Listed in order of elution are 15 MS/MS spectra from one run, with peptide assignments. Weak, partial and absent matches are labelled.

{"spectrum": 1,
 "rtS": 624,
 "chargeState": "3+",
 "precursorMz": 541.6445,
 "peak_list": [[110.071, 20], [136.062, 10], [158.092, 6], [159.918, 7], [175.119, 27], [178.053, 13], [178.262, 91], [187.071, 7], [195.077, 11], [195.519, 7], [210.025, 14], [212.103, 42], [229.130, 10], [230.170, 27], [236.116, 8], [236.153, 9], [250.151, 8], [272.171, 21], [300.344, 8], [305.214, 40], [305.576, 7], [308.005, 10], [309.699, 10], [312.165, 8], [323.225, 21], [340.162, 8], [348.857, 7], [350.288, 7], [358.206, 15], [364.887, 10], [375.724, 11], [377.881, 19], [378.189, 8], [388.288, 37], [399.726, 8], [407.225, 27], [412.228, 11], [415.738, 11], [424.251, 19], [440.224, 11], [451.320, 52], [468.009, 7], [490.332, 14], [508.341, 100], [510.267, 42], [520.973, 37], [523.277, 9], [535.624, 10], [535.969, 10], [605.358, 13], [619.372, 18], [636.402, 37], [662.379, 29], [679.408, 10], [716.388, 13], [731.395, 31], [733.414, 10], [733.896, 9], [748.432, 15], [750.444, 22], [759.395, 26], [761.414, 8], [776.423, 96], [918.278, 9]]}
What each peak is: y(1) +K(+304.21) 451.320, y(2) +G 508.341, y(3) +Q 636.402, y(4) +N 750.444, y(4)++ 375.724, y(5)++ +P 424.251, b(2) +K(+304.21)G 490.332, b(3) +D 605.358, b(4) +G 662.379, b(5) +N 776.423, y(3)-NH3 619.372, y(4)-NH3 733.414, y(5)-NH3++ 415.738, b(5)-NH3 759.395, a(5) 748.432, p-NH3+++ 535.969, int(PNQ) 340.162, whole tag 305.214
Sequence: K(+304.21)GDGNPNQGK(+304.21) (good)
Theoretical neutral mass: 1621.9033 Da
Intensity explained: 42%
Backbone bonds with an ion: 8 of 9
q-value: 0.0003

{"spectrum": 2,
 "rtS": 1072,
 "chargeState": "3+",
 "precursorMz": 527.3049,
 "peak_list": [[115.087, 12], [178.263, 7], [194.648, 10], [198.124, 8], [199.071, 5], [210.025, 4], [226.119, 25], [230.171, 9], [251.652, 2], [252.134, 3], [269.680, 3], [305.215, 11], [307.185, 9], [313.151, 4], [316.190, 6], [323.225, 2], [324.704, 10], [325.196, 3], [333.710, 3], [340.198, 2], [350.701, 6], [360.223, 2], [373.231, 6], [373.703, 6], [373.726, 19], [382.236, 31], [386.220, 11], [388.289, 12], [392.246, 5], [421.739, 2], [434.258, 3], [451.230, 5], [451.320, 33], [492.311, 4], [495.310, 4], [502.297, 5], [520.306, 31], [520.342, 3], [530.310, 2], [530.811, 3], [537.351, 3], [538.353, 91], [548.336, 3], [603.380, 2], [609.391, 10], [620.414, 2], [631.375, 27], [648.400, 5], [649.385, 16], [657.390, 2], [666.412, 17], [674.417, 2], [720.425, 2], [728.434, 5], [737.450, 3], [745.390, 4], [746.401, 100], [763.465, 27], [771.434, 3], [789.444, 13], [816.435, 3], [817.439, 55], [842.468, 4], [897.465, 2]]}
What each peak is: y(1) +K(+304.21) 451.320, y(2) +S 538.353, y(2)++ 269.680, y(3) +A 609.391, y(4) +Q 737.450, y(8)++ 530.310, b(1) +(+304.21)-S 392.246, b(2) +Q 520.306, b(5) +PPG 771.434, b(6) +A 842.468, y(2)-H2O 520.342, y(4)-NH3 720.425, y(4)-H2O++ 360.223, b(2)-H2O 502.297, a(2) 492.311, int(PGA) 226.119, int(PPG) 252.134, int(PPGAQ) 451.230, whole tag 305.215, y(8)++ M+1 530.811
Sequence: (+304.21)-SQPPGAQASK(+304.21) at M+1 (fair) / (+304.21)-SQPPGAQ(+0.98)ASK(+304.21) (speculative)

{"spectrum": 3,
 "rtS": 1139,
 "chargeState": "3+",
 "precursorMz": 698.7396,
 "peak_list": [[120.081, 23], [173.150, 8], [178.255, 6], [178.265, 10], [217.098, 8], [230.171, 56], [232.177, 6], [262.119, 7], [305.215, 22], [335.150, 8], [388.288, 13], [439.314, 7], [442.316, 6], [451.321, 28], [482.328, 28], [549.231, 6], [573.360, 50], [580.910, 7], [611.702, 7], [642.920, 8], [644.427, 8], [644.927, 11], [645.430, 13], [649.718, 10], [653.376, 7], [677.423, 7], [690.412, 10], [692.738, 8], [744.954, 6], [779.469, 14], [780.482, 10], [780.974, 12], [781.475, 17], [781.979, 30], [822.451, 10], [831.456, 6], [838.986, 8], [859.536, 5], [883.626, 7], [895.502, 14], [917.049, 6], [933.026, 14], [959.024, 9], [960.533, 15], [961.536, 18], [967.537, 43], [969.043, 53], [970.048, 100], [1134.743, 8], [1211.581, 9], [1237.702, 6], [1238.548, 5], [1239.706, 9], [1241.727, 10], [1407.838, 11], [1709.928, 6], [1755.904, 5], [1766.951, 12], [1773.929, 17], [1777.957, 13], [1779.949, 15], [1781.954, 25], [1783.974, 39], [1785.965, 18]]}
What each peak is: y(1) +K(+304.21) 451.321, y(2) +K(+304.21) 883.626, y(2)++ 442.316, y(7)++ 859.536, y(7)+++ 573.360, y(8)++ +D 917.049, y(8)+++ 611.702, y(9)+++ +N 649.718, b(2) +FN 262.119, b(8) 1211.581, b(9)++ +K(+304.21) 822.451, p-H2O+++ 692.738, F immonium 120.081, whole tag 305.215
Sequence: FNDGTDEK(+304.21)K(+304.21)K(+304.21) (tentative)

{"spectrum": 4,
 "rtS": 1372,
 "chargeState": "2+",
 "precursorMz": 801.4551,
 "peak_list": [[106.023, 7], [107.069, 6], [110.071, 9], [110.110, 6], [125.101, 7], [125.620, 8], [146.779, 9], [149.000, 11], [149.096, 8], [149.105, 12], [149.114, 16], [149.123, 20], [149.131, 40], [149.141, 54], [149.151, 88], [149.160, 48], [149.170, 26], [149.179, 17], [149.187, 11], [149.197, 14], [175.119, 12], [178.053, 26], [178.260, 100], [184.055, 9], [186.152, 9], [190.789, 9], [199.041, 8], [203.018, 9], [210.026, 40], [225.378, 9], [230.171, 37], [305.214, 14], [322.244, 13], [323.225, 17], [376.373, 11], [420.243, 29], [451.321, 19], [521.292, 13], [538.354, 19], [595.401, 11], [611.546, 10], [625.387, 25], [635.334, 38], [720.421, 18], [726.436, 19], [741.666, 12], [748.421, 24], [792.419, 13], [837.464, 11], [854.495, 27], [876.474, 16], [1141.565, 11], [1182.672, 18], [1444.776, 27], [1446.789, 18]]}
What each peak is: y(1) +K(+304.21) 451.321, y(2) +S 538.354, y(3) +S 625.387, y(4) +T 726.436, y(5) +Q 854.495, y(8) +TNI 1182.672, b(1) +(+304.21)-D 420.243, b(2) +T 521.292, b(3) +N 635.334, b(4) +I 748.421, b(5) +Q 876.474, y(5)-NH3 837.464, a(4) 720.421, whole tag 305.214
Sequence: (+304.21)-DTNIQTSSK(+304.21) (firm)
Theoretical neutral mass: 1600.8917 Da
Intensity explained: 26%
Backbone bonds with an ion: 8 of 8
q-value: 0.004

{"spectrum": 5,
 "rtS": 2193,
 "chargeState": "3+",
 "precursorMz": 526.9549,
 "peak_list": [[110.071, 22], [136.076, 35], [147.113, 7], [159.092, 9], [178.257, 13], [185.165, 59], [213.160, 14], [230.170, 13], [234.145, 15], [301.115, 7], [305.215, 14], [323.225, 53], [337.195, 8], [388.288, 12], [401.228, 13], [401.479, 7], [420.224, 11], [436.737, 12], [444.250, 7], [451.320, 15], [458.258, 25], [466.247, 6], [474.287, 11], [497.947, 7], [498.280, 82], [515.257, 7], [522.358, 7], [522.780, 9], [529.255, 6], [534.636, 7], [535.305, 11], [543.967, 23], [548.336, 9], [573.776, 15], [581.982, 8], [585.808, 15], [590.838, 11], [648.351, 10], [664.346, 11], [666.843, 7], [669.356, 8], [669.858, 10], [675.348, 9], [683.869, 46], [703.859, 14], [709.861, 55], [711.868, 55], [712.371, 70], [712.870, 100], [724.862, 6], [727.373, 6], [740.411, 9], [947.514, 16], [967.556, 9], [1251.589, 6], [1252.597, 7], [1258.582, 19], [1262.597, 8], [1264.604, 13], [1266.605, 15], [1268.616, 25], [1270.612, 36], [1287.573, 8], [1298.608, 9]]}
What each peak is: y(1) +K(+304.21) 451.320, y(2) +A 522.358, y(3)++ +E(+21.98) 337.195, y(5)++ +LE 458.258, y(6)++ +E 522.780, b(2) +(+304.21)-TE 535.305, b(3) +E 664.346, whole tag 305.215
Sequence: (+304.21)-TEELEEAK(+304.21) and a sodium ion in place of a proton (+21.982 Da), position not fixed by the fragments (speculative)

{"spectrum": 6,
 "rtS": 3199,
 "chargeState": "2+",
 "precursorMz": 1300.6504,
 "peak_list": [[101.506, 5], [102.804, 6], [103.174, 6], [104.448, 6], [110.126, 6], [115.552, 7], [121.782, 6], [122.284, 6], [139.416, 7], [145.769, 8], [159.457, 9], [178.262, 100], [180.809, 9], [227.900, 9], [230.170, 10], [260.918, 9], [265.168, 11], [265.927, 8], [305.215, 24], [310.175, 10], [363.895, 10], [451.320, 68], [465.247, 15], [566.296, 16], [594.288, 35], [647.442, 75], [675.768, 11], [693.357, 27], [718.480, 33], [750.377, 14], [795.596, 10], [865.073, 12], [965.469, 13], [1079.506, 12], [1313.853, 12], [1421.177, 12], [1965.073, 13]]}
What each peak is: y(1) +K(+304.21) 451.320, y(3) +PV 647.442, y(4) +A 718.480, b(1) +(+304.21)-C(+57.02) 465.247, b(2) +E 594.288, b(3) +V 693.357, b(4) +G 750.377, b(6) +TN 965.469, b(7) +N 1079.506, a(2) 566.296, whole tag 305.215
Sequence: (+304.21)-C(+57.02)EVGTNNWVQC(+57.02)NDAPVK(+304.21) at M+1 (firm)
Theoretical neutral mass: 2598.2816 Da
Intensity explained: 51%
Backbone bonds with an ion: 9 of 16
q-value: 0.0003

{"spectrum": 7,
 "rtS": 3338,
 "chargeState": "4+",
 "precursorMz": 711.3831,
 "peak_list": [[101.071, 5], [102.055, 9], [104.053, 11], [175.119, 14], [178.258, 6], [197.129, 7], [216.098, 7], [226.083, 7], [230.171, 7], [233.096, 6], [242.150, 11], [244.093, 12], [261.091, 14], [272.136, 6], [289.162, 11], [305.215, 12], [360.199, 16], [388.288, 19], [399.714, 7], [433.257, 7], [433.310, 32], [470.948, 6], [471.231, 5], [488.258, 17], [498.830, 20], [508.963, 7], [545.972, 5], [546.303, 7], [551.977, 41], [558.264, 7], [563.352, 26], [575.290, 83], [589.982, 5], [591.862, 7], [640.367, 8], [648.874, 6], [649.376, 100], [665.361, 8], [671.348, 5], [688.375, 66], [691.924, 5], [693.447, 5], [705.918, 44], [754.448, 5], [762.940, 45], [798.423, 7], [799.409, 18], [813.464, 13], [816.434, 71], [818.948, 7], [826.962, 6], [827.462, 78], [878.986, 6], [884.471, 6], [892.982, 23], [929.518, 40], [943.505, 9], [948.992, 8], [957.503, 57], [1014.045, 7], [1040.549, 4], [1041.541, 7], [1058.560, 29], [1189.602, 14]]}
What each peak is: y(1) +R 175.119, y(2) +N 289.162, y(3) +A 360.199, y(4) +Q 488.258, y(5) +S 575.290, y(6) +L 688.375, y(7) +Q 816.434, y(8) +I 929.518, y(9) +E 1058.560, y(10) +M 1189.602, b(1) +(+304.21)-K 433.310, b(3)++ +K(+304.21)M 498.830, b(4)++ +E 563.352, b(5)++ +G 591.862, b(6)++ +D 649.376, b(6)+++ 433.257, b(7)++ +L 705.918, b(7)+++ 470.948, b(8)++ +N 762.940, b(8)+++ 508.963, b(9)++ +E 827.462, b(9)+++ 551.977, b(10)++ +M 892.982, b(11)++ +E 957.503, b(12)++ +I 1014.045, y(2)-NH3 272.136, y(4)-NH3 471.231, y(5)-NH3 558.264, y(6)-NH3 671.348, y(7)-H2O 798.423, y(7)-NH3 799.409, y(7)-H2O++ 399.714, y(9)-H2O 1040.549, y(9)-NH3 1041.541, b(6)-H2O++ 640.367, b(9)-NH3++ 818.948, b(10)-NH3++ 884.471, b(11)-NH3++ 948.992, int(SQ) 216.098, int(NE-H2O) 226.083, int(ME-CO) 233.096, int(IQ) 242.150, int(NE) 244.093, int(ME) 261.091, Q immonium 101.071, E immonium 102.055, M immonium 104.053, whole tag 305.215
Sequence: (+304.21)-KK(+304.21)MEGDLNEMEIQLSQANR (fair) / K(+304.21)K(+304.21)MEGDLNEMEIQLSQANR (speculative)

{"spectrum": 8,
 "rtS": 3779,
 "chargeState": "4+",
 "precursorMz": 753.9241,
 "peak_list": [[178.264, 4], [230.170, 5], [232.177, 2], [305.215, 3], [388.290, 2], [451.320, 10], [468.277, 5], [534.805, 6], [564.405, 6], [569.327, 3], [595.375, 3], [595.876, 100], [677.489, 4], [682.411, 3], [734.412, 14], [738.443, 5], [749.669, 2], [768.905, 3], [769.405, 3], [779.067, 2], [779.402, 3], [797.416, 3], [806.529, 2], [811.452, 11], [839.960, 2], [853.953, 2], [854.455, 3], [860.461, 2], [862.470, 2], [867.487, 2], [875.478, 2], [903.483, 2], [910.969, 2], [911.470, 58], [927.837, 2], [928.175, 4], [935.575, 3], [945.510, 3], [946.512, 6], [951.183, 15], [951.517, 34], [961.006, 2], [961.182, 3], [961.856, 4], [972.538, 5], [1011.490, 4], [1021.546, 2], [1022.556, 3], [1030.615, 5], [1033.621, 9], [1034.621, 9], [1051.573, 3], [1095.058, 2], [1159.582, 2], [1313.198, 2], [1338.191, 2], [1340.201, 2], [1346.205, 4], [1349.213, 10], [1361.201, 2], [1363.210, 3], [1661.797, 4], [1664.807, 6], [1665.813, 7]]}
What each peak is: y(1) +K(+304.21) 451.320, y(2) +L 564.405, y(3) +L 677.489, y(4) +E 806.529, y(5) +E 935.575, y(7)++ +VR 595.876, y(10)++ +GID 738.443, y(14)++ 972.538, y(16)+++ +TR 734.412, b(1) +(+304.21)-Y 468.277, b(2) +T 569.327, b(3) +L 682.411, b(4) +E 811.452, b(6)++ +TR 534.805, b(10)++ 768.905, b(11)++ +G 797.416, b(12)++ +I 853.953, b(13)++ +D 911.470, b(14)++ +V 961.006, b(17)+++ +REE 779.067, b(19)+++ +LL 854.455, b(6)-NH3 1051.573, b(16)-NH3++ 1095.058, b(17)-NH3++ 1159.582, whole tag 305.215, b(10)++ M+1 769.405, b(17)+++ M+1 779.402
Sequence: (+304.21)-YTLETRPNQEGIDVREELLK(+304.21) at M+1 (firm)
Theoretical neutral mass: 3010.6584 Da
Intensity explained: 61%
Backbone bonds with an ion: 15 of 19
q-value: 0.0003

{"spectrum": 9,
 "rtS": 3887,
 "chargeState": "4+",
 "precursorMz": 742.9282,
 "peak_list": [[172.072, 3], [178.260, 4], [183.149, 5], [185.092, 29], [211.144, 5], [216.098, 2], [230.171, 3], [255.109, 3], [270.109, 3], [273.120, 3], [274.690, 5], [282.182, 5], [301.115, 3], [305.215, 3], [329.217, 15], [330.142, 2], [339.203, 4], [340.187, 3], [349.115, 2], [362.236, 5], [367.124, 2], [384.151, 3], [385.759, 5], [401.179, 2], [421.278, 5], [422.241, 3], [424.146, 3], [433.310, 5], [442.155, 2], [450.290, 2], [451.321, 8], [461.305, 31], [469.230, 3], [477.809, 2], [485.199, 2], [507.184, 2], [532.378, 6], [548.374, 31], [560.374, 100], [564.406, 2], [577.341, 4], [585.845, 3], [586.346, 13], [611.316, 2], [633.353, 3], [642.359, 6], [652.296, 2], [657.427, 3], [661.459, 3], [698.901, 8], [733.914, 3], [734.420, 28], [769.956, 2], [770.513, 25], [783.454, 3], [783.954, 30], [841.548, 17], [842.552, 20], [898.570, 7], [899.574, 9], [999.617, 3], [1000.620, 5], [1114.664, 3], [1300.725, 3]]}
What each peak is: y(1) +K(+304.21) 451.321, y(2) +P 548.374, y(2)++ 274.690, y(3) +L 661.459, b(1) +(+304.21)-G 362.236, b(7)++ 642.359, b(8)++ +I 698.901, b(9)++ +A 734.420, b(10)++ +V 783.954, y(1)-H2O 433.310, b(7)-H2O++ 633.353, a(2) 421.278, int(NSA-H2O) 255.109, int(NSA) 273.120, int(ALP) 282.182, int(PLE) 340.187, int(PLEE) 469.230, whole tag 305.215
Sequence: (+304.21)-GSGK(+304.21)DETIAVPLEENSALPK(+304.21) at M+1 (good)
Theoretical neutral mass: 2966.6746 Da
Intensity explained: 29%
Backbone bonds with an ion: 8 of 19
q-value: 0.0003

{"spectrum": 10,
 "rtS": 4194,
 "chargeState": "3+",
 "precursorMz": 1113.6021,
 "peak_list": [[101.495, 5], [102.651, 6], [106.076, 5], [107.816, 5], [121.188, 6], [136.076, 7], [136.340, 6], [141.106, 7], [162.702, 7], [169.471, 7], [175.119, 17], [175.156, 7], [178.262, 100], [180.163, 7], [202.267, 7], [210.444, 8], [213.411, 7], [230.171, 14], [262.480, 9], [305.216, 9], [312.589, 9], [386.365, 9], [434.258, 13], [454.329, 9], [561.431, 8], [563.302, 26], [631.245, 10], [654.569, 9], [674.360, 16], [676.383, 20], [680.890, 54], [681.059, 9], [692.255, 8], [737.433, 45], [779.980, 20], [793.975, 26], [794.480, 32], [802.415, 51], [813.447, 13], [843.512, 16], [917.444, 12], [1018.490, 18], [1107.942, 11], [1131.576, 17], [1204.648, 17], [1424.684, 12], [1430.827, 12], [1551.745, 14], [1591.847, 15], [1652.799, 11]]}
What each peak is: y(1) +R 175.119, y(8) 674.360, y(9) +Q 802.415, y(10) +D 917.444, y(11) +T 1018.490, y(12) +I 1131.576, y(16) 1551.745, y(17) +T 1652.799, b(1) +(+304.21)-E 434.258, b(2) +E 563.302, b(3) +I 676.383, b(4) +H 813.447, b(6)++ +K(+304.21)D 680.890, b(7)++ +L 737.433, b(8)++ +L 793.975, b(9)++ +V 843.512, Y immonium 136.076, whole tag 305.216, b(8)++ M+1 794.480
Sequence: (+304.21)-EEIHK(+304.21)DLLVTGAYEITDQSGGAGGLR at M+1 (firm)
Theoretical neutral mass: 3336.7811 Da
Intensity explained: 53%
Backbone bonds with an ion: 15 of 25
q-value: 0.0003

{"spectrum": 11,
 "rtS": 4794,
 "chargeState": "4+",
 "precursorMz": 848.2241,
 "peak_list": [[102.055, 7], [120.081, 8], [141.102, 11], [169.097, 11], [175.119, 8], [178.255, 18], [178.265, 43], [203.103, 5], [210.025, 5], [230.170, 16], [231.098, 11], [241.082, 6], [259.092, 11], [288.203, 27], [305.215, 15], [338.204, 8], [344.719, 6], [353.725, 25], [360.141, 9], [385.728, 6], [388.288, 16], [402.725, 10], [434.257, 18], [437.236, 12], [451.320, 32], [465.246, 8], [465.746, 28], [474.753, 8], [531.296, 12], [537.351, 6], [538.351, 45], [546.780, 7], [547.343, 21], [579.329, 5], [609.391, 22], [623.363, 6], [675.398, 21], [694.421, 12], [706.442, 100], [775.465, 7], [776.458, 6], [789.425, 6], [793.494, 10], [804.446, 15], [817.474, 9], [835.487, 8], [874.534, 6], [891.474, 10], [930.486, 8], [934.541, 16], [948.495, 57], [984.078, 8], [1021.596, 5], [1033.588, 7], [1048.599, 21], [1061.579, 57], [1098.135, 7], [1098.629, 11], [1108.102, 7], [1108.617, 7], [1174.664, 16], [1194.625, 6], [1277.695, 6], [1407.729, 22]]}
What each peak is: y(1) +K(+304.21) 451.320, y(2) +S 538.351, y(3) +A 609.391, y(4) +P 706.442, y(4)++ 353.725, y(5) +E 835.487, y(8) +TEE 1194.625, y(14)++ 1108.102, b(1) +(+304.21)-E 434.257, b(2) +L 547.343, b(3) +Q 675.398, b(4) +E 804.446, b(5) +S 891.474, b(6) +G 948.495, b(7) +L 1061.579, b(8) +I 1174.664, b(11)++ +FNK(+304.21) 934.541, b(12)++ +V 984.078, b(13)++ +E 1048.599, b(14)++ +V 1098.135, b(17)++ +TEE 1277.695, y(4)-H2O++ 344.719, y(5)-H2O 817.474, b(6)-H2O 930.486, a(7) 1033.588, int(PA-CO) 141.102, int(PA) 169.097, int(TE-CO) 203.103, int(TE) 231.098, int(EE-H2O) 241.082, int(EE) 259.092, int(TEE) 360.141, int(FNK(+304.21)) 694.421, int(NK(+304.21)VE) 775.465, int(FNK(+304.21)V) 793.494, E immonium 102.055, F immonium 120.081, whole tag 305.215, b(14)++ M+1 1098.629
Sequence: (+304.21)-ELQESGLIFNK(+304.21)VEVTEEEPASK(+304.21) at M+1 (firm)
Theoretical neutral mass: 3387.8595 Da
Intensity explained: 69%
Backbone bonds with an ion: 17 of 21
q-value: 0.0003

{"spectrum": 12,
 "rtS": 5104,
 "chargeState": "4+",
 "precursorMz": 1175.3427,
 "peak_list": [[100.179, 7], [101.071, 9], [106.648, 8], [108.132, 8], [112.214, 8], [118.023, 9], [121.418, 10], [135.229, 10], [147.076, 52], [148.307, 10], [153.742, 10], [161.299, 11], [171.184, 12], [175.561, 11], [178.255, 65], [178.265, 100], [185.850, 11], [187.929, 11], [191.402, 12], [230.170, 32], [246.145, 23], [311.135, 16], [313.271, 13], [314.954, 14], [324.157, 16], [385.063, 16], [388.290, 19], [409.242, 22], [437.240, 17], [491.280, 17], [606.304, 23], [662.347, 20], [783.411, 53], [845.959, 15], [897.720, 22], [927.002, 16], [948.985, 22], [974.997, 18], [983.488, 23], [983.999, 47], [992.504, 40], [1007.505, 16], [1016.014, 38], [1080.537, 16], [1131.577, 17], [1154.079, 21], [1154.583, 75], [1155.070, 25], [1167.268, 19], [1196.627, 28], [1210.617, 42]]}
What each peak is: y(1) +Q 147.076, y(2) +V 246.145, b(2) +(+304.21)-AD 491.280, b(3) +D 606.304, b(9)++ 662.347, b(11)++ +IE 783.411, b(14)++ +PFS 948.985, b(15)++ +S 992.504, b(18)++ +PPE 1154.079, b(19)++ +L 1210.617, b(15)-H2O++ 983.488, int(PPE) 324.157, int(PPEL) 437.240, Q immonium 101.071, b(18)++ M+1 1154.583
Sequence: (+304.21)-ADDTFEALRIEPFSSPPELPDVM(+15.99)K(+304.21)PQDSGGSANEQAVQ at M+1 (fair) / (+304.21)-ADDTFEALRIEPFSSPPELP(+15.99)DVMK(+304.21)PQDSGGSANEQAVQ at M+1 (speculative) / (+304.21)-ADDTFEALRIEPFSSPPELPDVMK(+304.21)P(+15.99)QDSGGSANEQAVQ at M+1 (speculative)

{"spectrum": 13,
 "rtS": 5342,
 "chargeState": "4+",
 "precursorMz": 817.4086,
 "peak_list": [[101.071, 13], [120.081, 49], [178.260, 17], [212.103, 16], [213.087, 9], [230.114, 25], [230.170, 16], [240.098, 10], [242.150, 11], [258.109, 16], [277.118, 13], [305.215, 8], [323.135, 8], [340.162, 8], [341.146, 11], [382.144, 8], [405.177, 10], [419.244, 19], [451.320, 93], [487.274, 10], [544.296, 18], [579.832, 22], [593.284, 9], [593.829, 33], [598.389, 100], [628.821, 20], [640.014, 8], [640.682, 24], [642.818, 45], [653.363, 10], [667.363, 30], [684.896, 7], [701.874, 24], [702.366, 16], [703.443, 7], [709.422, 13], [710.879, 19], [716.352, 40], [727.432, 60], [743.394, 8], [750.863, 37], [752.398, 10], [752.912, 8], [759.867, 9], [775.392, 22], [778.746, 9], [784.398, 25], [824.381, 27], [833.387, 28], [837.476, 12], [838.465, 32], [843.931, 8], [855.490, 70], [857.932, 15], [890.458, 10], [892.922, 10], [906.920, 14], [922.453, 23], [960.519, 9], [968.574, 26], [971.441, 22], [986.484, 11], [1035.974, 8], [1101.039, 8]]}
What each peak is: y(1) +K(+304.21) 451.320, y(2) +F 598.389, y(3) +E 727.432, y(4) +Q 855.490, y(5) +I 968.574, b(3) +(+304.21)-RIE 703.443, b(8)++ 593.284, b(9)++ +V 642.818, b(10)++ +F 716.352, b(11)++ +S 759.867, b(12)++ +M(+15.99) 833.387, b(13)++ +F 906.920, b(14)++ +E 971.441, y(3)-H2O 709.422, y(4)-H2O 837.476, y(4)-NH3 838.465, y(4)-H2O++ 419.244, b(7)-H3PO4++ 487.274, b(8)-H3PO4++ 544.296, b(9)-H3PO4++ 593.829, b(10)-H3PO4++ 667.363, b(11)-H3PO4++ 710.879, b(11)-H2O++ 750.863, b(12)-H3PO4++ 784.398, b(12)-H2O++ 824.381, b(13)-H3PO4++ 857.932, b(14)-H3PO4++ 922.453, b(15)-H3PO4++ 986.484, b(17)-H3PO4++ 1101.039, int(QT-H2O) 212.103, int(QT) 230.114, int(EQ-H2O) 240.098, int(QI) 242.150, int(EQ) 258.109, int(FE) 277.118, int(FSM(+15.99)) 382.144, int(FEQ) 405.177, Q immonium 101.071, F immonium 120.081, whole tag 305.215
Sequence: (+304.21)-RIEGGSS(+79.97)NVFSM(+15.99)FEQTQIQEFK(+304.21) (tentative) / (+304.21)-RIEGGS(+79.97)SNVFSM(+15.99)FEQTQIQEFK(+304.21) (tentative)

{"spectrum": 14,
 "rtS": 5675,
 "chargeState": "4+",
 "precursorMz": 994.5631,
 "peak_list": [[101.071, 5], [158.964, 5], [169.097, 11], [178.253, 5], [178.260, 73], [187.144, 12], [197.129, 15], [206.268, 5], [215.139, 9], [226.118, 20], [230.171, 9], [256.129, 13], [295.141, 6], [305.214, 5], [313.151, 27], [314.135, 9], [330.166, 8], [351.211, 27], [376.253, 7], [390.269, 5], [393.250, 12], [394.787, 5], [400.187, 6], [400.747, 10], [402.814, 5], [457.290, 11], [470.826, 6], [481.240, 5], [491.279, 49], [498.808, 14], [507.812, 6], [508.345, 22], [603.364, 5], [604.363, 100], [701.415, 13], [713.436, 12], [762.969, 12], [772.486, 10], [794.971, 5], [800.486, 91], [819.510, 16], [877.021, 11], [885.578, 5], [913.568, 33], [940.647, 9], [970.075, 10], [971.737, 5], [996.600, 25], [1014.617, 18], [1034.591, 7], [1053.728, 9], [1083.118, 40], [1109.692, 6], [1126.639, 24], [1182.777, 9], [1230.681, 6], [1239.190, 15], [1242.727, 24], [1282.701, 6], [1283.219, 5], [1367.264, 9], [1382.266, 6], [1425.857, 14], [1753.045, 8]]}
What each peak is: y(2) +GK(+304.21) 508.345, y(3) +K(+304.21) 940.647, y(3)++ 470.826, y(4) +L 1053.728, y(5) +E 1182.777, y(7) +NE 1425.857, y(7)++ 713.436, y(8)++ +V 762.969, y(9)++ +L 819.510, y(10) +D 1753.045, y(10)++ 877.021, y(12)++ +SV 970.075, y(13)++ +E 1034.591, y(14)++ +P 1083.118, y(15)++ +S 1126.639, y(17)++ +PQ 1239.190, y(18)++ +S 1282.701, b(1) +(+304.21)-A 376.253, b(2) +D 491.279, b(3) +L 604.363, b(4) +P 701.415, b(5) +V 800.486, b(6) +I 913.568, b(7) +T 1014.617, b(9) +ID 1242.727, y(17)-NH3++ 1230.681, b(7)-H2O 996.600, b(8)-H2O 1109.692, a(5) 772.486, a(6) 885.578, int(PA) 169.097, int(IT-CO) 187.144, int(PV) 197.129, int(IT) 215.139, int(PQ) 226.118, int(PAS) 256.129, int(SPQ-H2O) 295.141, int(SPQ) 313.151, int(SPE) 314.135, int(TID) 330.166, int(PASPQ) 481.240, Q immonium 101.071, whole tag 305.214
Sequence: (+304.21)-ADLPVITIDPASPQSPESVDLVNEELK(+304.21)GK(+304.21) at M+1 (firm)
Theoretical neutral mass: 3973.2081 Da
Intensity explained: 77%
Backbone bonds with an ion: 22 of 28
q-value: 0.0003

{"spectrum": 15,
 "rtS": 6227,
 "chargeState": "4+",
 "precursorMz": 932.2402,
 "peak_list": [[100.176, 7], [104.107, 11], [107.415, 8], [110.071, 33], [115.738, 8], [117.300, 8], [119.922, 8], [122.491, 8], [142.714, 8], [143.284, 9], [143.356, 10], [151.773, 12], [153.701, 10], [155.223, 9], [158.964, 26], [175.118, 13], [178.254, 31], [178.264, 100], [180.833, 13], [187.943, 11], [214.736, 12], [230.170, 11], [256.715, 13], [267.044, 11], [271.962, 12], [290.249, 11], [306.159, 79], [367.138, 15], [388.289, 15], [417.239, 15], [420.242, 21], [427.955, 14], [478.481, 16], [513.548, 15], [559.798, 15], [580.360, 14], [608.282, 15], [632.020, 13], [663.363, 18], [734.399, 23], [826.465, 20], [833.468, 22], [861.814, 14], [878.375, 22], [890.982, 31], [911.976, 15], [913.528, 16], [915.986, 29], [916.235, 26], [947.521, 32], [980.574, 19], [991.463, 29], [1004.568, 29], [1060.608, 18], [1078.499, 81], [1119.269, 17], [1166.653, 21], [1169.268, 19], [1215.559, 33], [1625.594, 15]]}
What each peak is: y(1) +R 175.118, y(2) +M 306.159, y(7) 878.375, y(8) +I 991.463, y(9) +S 1078.499, y(10) +H 1215.559, y(10)++ 608.282, b(1) +(+304.21)-D 420.242, b(4) +AAT 663.363, b(5) +A 734.399, b(6) +V 833.468, b(10)++ 826.465, b(11)++ +E 890.982, b(12)++ +I 947.521, b(14)++ +LL 1060.608, H immonium 110.071
Sequence: (+304.21)-DAATAVEQEK(+304.21)EILLEM(+15.99)IHSIQNSQDMR at M+2 (firm)
Theoretical neutral mass: 3722.9105 Da
Intensity explained: 41%
Backbone bonds with an ion: 14 of 26
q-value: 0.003

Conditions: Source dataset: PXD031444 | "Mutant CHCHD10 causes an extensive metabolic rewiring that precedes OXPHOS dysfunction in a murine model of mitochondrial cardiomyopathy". Species sampled: Mus musculus. Recorded for this sample: material: heart. The digest was prepared with trypsin. Acquisition details: instrument Orbitrap Fusion Lumos, fragmentation HCD.